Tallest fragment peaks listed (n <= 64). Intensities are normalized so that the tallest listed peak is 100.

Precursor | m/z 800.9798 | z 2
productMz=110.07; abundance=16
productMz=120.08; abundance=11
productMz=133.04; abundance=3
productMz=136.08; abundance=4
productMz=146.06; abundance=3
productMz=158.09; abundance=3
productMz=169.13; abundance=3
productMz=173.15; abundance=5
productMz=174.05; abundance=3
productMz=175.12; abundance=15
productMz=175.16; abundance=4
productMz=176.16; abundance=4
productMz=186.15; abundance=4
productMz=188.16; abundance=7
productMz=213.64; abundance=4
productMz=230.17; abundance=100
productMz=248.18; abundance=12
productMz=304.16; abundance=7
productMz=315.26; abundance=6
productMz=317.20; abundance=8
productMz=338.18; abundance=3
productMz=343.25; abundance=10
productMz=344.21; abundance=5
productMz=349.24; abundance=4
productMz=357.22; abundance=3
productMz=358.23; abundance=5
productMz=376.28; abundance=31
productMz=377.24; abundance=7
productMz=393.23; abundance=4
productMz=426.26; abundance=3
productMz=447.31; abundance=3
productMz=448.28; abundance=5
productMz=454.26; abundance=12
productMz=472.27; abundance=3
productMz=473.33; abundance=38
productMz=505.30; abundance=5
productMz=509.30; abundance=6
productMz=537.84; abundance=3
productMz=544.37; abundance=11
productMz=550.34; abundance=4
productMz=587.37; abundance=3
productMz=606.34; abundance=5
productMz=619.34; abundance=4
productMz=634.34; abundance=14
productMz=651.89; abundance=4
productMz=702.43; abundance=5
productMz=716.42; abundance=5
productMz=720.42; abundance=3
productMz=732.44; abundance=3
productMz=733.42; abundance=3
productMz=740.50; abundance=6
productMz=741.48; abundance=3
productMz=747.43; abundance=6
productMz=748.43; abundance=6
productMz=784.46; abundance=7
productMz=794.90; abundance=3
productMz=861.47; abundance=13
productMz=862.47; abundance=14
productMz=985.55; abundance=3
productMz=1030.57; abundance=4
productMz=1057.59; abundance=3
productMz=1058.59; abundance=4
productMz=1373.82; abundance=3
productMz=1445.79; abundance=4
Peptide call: [TMT6plex]-FAGELNPVAPK[TMT6plex]
Confidence: 0.99
Next best: nothing close
Mods: a TMT 6/10/11-plex tag on the N-terminus and a TMT 6/10/11-plex tag on K11
Molecular formula: C69[13C]8H123N15[15N]2O19
Calculated monoisotopic mass: 1599.9390 Da
Intensity explained: 51%
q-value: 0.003
Labelled peaks:
y1 376.28
y2 473.33
y3 544.37
b1 377.24
b2 448.28
b4 634.34
b5 747.43
b6 861.47
b8 1057.59
a1 349.24
a4 606.34
imm F 120.08
tag ion 230.17
b6 M+1 862.47

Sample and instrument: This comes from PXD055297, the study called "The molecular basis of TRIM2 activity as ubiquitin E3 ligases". Species in the dataset: Homo sapiens and Mus musculus. Sample details: method: TMT isobaric labelling, high pH reversed-phase fractionation, nanoLC-MS/MS DDA; fraction: fraction 3. Protein cleavage by trypsin. Spectra were acquired by HCD fragmentation.